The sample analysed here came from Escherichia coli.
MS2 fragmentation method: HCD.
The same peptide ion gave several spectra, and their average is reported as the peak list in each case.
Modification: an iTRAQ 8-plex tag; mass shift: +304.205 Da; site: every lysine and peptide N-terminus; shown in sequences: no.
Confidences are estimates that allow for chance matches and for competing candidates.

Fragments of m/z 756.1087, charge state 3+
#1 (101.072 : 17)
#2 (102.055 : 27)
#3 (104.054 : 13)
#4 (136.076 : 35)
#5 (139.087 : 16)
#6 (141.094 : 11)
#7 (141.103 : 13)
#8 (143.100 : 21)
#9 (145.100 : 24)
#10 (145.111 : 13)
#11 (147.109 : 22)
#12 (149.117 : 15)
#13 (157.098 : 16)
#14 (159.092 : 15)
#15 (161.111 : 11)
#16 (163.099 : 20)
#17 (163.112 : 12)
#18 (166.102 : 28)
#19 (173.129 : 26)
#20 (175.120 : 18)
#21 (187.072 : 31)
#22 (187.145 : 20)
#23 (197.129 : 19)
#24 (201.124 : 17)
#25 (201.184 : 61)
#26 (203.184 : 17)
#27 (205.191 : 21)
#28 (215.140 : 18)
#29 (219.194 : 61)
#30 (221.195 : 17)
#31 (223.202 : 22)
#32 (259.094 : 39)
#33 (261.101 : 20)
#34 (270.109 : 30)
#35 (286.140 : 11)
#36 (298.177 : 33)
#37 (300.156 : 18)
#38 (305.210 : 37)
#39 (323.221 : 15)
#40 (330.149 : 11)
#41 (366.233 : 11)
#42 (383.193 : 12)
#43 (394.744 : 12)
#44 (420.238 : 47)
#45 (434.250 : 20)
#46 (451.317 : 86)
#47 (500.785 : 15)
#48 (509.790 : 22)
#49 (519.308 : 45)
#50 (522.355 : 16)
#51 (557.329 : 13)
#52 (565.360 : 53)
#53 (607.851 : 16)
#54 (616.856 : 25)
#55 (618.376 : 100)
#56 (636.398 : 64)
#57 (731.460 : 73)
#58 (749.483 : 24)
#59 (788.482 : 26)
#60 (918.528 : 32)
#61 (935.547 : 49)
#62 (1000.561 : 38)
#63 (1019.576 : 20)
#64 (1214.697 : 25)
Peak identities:
451.317  y(1) +K
565.360  y(2) +N
636.398  y(3) +A
749.483  y(4) +L
935.547  y(6) +GE
420.238  b(1) +D
519.308  b(2) +V
618.376  b(3) +V
731.460  b(4) +I
788.482  b(5) +G
918.528  y(6)-NH3
1000.561  b(7)-H2O
1214.697  b(9)-H2O
286.140  VGE internal
300.156  IGE internal
102.055  E immonium
305.210  tag ion
Proposed peptide: DVVIGETITVGELANK - almost certain, 99%
Modifications: only the fixed ones
Monoisotopic mass: 2265.3041 Da
Intensity explained: 44%
Order not shown by the fragments: E6-V10, G11-E12